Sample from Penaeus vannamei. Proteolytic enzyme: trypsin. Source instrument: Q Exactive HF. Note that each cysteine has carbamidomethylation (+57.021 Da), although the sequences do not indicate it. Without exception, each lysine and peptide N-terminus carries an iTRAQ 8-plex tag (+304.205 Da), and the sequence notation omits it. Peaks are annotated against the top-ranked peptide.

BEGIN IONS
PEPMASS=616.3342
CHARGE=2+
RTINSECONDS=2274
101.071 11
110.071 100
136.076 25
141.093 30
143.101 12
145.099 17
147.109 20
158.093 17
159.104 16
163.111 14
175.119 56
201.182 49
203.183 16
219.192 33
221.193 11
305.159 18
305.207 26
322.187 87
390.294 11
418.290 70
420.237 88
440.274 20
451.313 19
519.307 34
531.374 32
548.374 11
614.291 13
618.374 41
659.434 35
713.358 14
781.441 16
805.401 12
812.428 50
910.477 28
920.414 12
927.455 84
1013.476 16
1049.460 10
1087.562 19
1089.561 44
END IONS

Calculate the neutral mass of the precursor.
1230.654 Da, obtained as 2 × (m/z − 1.00728).

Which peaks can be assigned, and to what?
175.119 y1 +R, 322.187 y2 +F, 614.291 y4 +YE, 713.358 y5 +V, 812.428 y6 +V, 420.237 b1 +D, 519.307 b2 +V, 618.374 b3 +V, 781.441 b4 +Y, 910.477 b5 +E, 158.093 y1-NH3, 305.159 y2-NH3, 136.076 immonium Y

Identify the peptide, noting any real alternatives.
DVVYEFR (99%)

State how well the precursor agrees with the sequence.
theoretical_mz=616.3348; error=-1.1 ppm.

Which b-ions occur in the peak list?
b1, b2, b3, b4 and b5.